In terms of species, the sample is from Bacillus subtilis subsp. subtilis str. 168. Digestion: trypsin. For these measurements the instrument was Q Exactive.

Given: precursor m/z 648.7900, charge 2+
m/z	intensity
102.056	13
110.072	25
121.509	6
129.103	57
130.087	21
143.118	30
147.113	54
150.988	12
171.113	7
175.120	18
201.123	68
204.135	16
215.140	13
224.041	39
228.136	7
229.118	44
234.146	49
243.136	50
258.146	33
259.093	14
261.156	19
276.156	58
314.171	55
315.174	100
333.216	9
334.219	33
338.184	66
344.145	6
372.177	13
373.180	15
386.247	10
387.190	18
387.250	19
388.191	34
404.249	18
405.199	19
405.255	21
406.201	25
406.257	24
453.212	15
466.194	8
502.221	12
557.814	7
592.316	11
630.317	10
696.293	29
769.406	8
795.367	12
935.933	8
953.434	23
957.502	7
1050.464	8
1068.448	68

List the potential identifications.
VEDGTVQDDYR [99%]

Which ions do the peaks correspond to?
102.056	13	E immonium
110.072	25	?
121.509	6	?
129.103	57	?
130.087	21	?
143.118	30	?
147.113	54	?
150.988	12	?
171.113	7	?
175.120	18	y1
201.123	68	a2
204.135	16	?
215.140	13	?
224.041	39	?
228.136	7	?
229.118	44	b2
234.146	49	?
243.136	50	?
258.146	33	GTV internal
259.093	14	?
261.156	19	?
276.156	58	?
314.171	55	?
315.174	100	?
333.216	9	?
334.219	33	?
338.184	66	y2
344.145	6	b3
372.177	13	?
373.180	15	?
386.247	10	?
387.190	18	?
387.250	19	?
388.191	34	?
404.249	18	?
405.199	19	?
405.255	21	?
406.201	25	?
406.257	24	?
453.212	15	y3
466.194	8	?
502.221	12	b5
557.814	7	?
592.316	11	?
630.317	10	?
696.293	29	y5
769.406	8	?
795.367	12	y6
935.933	8	?
953.434	23	y8
957.502	7	?
1050.464	8	y9-H2O
1068.448	68	y9